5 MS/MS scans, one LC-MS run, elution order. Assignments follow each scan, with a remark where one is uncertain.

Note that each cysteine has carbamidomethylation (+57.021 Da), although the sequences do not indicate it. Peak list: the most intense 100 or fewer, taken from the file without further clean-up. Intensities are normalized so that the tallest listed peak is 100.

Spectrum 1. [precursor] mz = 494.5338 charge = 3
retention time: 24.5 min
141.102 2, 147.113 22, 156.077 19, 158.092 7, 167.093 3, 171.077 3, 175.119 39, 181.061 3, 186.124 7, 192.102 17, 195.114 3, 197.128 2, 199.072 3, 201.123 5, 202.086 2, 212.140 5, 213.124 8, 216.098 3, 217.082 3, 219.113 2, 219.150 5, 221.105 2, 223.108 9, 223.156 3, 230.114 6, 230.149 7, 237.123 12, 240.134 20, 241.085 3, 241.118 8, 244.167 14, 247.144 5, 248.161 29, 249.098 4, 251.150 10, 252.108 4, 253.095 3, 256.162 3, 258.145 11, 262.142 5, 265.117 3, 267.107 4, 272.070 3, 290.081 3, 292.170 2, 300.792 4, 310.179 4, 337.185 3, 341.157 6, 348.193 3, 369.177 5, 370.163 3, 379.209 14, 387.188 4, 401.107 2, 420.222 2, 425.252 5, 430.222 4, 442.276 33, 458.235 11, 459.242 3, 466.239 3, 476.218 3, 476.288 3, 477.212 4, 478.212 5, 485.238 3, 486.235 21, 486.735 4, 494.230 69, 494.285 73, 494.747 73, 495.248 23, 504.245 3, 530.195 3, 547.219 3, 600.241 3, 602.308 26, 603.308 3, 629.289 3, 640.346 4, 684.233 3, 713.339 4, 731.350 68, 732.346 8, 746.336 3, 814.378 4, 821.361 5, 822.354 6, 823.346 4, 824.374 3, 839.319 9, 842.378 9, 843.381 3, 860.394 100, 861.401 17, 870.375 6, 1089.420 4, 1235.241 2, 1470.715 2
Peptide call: not identified
Several fragments fit a peptide of similar m/z: KEECPAVR (2+), giving 175.119 y_1, 258.145 b_2, 387.188 b_3, 442.276 y_4, 547.219 b_4, 602.308 y_5, 731.350 y_6, 814.378 b_7, 860.394 y_7

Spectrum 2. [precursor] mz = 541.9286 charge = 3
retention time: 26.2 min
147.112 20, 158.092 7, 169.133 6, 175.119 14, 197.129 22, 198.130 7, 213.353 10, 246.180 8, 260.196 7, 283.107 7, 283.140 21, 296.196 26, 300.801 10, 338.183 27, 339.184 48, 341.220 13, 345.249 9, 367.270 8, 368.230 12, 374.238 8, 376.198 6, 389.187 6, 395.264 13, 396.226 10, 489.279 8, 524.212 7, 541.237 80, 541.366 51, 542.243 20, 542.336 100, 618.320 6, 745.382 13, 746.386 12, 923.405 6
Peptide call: no confident match

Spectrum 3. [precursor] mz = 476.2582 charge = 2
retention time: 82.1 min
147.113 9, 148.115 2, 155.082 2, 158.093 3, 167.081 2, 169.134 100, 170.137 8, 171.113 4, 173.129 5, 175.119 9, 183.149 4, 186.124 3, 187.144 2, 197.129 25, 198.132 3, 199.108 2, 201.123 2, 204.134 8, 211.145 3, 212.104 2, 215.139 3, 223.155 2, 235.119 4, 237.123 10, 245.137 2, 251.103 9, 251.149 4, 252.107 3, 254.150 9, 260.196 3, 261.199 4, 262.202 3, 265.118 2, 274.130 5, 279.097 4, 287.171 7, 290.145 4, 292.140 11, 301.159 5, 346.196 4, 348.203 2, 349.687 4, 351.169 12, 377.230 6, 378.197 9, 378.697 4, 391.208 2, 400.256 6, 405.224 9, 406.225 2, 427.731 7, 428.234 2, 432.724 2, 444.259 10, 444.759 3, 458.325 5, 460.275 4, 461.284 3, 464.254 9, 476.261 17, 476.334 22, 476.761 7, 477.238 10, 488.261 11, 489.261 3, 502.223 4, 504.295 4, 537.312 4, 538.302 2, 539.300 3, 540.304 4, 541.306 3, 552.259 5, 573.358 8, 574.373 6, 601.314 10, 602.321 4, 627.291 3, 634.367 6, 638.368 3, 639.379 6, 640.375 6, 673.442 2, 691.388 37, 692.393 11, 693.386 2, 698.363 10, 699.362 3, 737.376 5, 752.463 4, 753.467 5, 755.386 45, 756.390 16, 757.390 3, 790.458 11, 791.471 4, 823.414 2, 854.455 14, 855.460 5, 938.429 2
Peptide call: no confident match

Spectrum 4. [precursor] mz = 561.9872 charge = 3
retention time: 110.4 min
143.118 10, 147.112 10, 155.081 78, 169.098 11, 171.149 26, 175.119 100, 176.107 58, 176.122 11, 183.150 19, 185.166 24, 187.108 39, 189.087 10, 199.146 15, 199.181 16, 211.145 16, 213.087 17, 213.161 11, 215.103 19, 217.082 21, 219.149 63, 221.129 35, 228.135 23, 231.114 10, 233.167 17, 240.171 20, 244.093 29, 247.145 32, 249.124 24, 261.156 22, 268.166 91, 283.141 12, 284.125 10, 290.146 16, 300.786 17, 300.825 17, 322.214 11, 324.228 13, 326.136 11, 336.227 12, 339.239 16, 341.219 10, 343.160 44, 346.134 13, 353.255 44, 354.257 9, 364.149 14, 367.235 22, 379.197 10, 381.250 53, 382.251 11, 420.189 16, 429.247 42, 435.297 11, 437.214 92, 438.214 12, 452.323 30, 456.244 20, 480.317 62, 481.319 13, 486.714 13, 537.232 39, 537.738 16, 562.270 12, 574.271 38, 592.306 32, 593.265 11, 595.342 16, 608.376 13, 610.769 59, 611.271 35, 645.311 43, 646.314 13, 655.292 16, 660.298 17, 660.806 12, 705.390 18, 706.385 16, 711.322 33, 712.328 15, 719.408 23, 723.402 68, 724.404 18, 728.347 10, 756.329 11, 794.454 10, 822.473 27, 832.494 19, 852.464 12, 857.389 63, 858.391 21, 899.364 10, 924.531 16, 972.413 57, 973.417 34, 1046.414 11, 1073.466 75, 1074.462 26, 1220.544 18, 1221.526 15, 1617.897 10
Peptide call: unknown

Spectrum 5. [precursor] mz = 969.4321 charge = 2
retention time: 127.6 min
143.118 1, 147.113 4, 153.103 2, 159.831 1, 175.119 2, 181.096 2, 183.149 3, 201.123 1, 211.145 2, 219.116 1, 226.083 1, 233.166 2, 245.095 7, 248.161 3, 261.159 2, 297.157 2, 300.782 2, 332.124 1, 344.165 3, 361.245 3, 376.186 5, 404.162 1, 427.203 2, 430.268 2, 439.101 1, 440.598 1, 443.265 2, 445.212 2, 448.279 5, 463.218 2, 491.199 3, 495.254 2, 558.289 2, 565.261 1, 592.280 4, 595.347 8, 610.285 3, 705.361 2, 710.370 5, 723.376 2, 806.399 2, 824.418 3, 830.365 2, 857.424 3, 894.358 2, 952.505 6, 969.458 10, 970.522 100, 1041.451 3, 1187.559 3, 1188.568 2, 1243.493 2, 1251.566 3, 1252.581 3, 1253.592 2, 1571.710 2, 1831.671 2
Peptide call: no peptide assigned

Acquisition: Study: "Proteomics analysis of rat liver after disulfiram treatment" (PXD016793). The analysed material came from Rattus norvegicus. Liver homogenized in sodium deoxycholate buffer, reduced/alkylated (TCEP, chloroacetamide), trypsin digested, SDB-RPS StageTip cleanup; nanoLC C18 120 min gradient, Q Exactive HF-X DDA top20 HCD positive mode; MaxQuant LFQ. Experimental condition: strain: Sprague-Dawley; material: liver; treatment: disulfiram; dose: 100 mg/kg body weight; medium: standard diet; time: 12 weeks. The protein sample was treated with trypsin for digestion. Peptide fragmentation: HCD.